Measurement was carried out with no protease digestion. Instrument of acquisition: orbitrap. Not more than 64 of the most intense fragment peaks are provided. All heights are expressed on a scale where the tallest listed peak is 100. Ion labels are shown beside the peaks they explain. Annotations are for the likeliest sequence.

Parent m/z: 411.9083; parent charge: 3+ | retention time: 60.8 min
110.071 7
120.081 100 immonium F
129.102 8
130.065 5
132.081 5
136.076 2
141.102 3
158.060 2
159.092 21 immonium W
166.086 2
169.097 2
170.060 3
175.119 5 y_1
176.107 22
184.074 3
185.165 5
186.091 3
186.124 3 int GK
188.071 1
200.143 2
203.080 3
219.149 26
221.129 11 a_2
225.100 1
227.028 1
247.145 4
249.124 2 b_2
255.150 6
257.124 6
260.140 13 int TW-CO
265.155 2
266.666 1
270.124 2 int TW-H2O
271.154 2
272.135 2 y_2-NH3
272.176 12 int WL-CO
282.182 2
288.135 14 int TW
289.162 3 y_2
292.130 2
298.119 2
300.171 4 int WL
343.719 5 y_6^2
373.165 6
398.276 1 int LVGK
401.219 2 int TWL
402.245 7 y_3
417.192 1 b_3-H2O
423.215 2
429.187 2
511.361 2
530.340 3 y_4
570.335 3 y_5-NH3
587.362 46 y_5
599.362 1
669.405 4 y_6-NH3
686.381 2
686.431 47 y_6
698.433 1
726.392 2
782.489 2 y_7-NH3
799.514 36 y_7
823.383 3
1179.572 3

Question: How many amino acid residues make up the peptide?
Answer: 10 residues.

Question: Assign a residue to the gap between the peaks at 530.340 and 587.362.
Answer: The gap comes to 57.022. The residue that fits is glycine (G), residue mass 57.021.

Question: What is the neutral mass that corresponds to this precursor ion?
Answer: 1232.703 Da, from (m/z − 1.00728) × 3.

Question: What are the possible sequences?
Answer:
#1 FTWLVGKINR [99%]

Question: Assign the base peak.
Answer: The ion immonium F gives the peak at m/z 120.081; it corresponds to the immonium ion of phenylalanine.